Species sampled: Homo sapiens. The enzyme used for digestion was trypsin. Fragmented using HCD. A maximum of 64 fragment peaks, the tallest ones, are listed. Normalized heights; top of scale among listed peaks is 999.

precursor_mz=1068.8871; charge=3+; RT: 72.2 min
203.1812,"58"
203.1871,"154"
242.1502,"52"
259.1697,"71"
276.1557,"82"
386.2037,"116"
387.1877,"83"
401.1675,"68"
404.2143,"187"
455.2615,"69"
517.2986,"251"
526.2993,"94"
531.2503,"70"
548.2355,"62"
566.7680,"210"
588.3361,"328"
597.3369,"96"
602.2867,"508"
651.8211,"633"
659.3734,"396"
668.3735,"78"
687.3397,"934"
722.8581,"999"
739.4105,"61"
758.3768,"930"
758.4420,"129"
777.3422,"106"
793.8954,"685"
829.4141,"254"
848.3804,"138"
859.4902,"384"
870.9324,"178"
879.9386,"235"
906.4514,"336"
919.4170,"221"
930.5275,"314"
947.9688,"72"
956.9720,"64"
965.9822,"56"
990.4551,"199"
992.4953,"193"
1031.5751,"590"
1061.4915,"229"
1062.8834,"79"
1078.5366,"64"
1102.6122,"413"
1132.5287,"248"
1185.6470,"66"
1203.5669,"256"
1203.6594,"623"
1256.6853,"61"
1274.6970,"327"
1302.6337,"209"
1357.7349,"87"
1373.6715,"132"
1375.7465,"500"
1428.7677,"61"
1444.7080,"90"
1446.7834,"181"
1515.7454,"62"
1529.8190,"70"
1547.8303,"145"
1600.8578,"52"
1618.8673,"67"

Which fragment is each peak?
  1203.6594 y12
  1031.5751 y10
  1375.7465 y14
  1102.6122 y11
  659.3734 y6
  859.4902 y8
  588.3361 y5
  1274.6970 y13
  930.5275 y9
  1203.5669 b13
  517.2986 y4
  1132.5287 b12
  1061.4915 b11
  919.4170 b9
  1302.6337 b14
  990.4551 b10
  404.2143 y3
  1446.7834 y15
  1547.8303 y16
  848.3804 b8
  1373.6715 b15
  758.4420 y7
  386.2037 y3-H2O
  777.3422 b7
  1444.7080 b16
  1357.7349 y14-H2O
  387.1877 y3-NH3
  276.1557 y2
  1062.8834 prec-H2O 3+
  1529.8190 y16-H2O
  401.1675 b4
  1618.8673 y17
  1185.6470 y12-H2O
  548.2355 b5
  1515.7454 b17
  1428.7677 y15-H2O
  1256.6853 y13-H2O
  242.1502 int(LQ)
  1600.8578 y17-H2O

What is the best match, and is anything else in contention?
  PSTDFTQAAAAAAVAAAAATATATATATVAALQEK: near certain

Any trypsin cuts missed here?
None.